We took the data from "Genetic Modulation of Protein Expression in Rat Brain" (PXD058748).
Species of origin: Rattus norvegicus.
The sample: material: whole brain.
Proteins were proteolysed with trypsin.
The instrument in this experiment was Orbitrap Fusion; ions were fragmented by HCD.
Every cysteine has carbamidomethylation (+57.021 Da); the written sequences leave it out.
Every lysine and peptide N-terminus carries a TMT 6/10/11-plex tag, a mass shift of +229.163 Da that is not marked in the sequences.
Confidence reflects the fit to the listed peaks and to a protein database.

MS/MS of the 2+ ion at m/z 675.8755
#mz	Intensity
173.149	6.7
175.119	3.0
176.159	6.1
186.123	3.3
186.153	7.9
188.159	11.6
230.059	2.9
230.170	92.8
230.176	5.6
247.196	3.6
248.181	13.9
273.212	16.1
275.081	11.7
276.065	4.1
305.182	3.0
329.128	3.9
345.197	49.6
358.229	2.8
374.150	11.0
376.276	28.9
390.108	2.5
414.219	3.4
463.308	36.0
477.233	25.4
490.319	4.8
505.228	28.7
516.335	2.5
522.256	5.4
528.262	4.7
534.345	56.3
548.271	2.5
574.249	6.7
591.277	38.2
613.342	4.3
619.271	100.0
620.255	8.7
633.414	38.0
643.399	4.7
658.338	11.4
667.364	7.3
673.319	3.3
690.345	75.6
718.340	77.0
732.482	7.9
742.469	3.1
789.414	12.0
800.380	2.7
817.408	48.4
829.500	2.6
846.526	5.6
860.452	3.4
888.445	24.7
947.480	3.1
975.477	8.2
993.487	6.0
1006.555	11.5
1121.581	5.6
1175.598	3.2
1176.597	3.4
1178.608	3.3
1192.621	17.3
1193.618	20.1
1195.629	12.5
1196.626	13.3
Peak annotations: 376.276 [y1 +K], 463.308 [y2 +S], 534.345 [y3 +A], 633.414 [y4 +V], 732.482 [y5 +V], 846.526 [y6 +N], 1006.555 [y7 +C], 345.197 [b1 +D], 505.228 [b2 +C], 619.271 [b3 +N], 718.340 [b4 +V], 817.408 [b5 +V], 888.445 [b6 +A], 975.477 [b7 +S], 516.335 [y3-18], 358.229 [y5-17(2+)], 829.500 [y6-17], 800.380 [b5-17], 477.233 [a2], 591.277 [a3], 690.345 [a4], 789.414 [a5], 860.452 [a6], 947.480 [a7], 667.364 [prec-17(2+)], 275.081 [int. CN], 374.150 [int. CNV], 230.170 [intact tag]
Proposed peptide: DCNVVASK
Estimated probability: 99%
Modifications: only the fixed ones
Chemical formula: C51[13C]8H101N13[15N]2O18S
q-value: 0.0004
Observed mass: 1349.736 Da